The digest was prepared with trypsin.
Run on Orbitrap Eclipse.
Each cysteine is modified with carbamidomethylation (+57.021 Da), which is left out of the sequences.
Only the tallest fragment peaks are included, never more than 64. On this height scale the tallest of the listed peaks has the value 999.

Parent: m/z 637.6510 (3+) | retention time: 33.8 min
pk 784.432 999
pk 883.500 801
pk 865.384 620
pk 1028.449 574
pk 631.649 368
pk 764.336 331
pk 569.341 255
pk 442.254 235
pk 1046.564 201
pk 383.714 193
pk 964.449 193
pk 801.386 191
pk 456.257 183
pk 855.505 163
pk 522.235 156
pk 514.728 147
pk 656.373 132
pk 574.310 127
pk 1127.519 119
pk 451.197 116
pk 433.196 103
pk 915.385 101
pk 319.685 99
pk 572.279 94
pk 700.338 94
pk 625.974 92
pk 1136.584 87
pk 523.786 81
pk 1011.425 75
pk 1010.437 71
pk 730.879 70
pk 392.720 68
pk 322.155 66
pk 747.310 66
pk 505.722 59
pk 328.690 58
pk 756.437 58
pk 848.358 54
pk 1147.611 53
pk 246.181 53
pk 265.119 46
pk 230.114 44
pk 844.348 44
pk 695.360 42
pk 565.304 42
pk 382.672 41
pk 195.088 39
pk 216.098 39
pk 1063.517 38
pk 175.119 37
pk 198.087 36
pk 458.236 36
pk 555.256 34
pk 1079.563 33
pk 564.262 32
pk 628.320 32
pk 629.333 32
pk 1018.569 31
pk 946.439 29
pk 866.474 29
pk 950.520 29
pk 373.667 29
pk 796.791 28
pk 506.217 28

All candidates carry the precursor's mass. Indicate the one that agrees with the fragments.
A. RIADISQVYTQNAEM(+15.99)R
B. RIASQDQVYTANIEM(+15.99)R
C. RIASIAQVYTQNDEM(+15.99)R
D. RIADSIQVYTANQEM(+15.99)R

Final answer: A, RIADISQVYTQNAEM(+15.99)R.

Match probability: 0.99
Interpreted peaks:
| m/z | ion |
|---|---|
| 784.432 | b7 |
| 883.500 | b8 |
| 865.384 | y7 |
| 1028.449 | y8 |
| 631.649 | p-H2O+++ |
| 764.336 | y6 |
| 569.341 | b5 |
| 442.254 | b8++ |
| 1046.564 | b9 |
| 383.714 | b7-H2O++ |
| 964.449 | y8-CH4SO |
| 801.386 | y7-CH4SO |
| 456.257 | b4 |
| 855.505 | a8 |
| 522.235 | y4 |
| 514.728 | y8++ |
| 656.373 | b6 |
| 574.310 | b10++ |
| 1127.519 | y9 |
| 451.197 | y3 |
| 433.196 | y7++ |
| 319.685 | b6-H2O++ |
| 572.279 | y5-CH4SO |
| 700.338 | y6-CH4SO |
| 523.786 | b9++ |
| 1011.425 | y8-NH3 |
| 1010.437 | y8-H2O |
| 730.879 | b13++ |
| 392.720 | b7++ |
| 322.155 | y2 |
| 747.310 | y6-NH3 |
| 505.722 | y8-H2O++ |
| 328.690 | b6++ |
| 756.437 | a7 |
| 848.358 | y7-NH3 |
| 1147.611 | b10 |
| 265.119 | internal YT |
| 230.114 | internal TQ |
| 695.360 | b12++ |
| 565.304 | b10-H2O++ |
| 382.672 | y6++ |
| 216.098 | internal SQ |
| 1063.517 | y9-CH4SO |
| 175.119 | y1 |
| 198.087 | internal SQ-H2O |
| 458.236 | y4-CH4SO |
| 555.256 | y9-H2O++ |
| 564.262 | y9++ |
| 629.333 | b11-H2O++ |
| 1018.569 | a9 |
| 866.474 | b8-NH3 |
| 373.667 | y6-H2O++ |
| 506.217 | y8-NH3++ |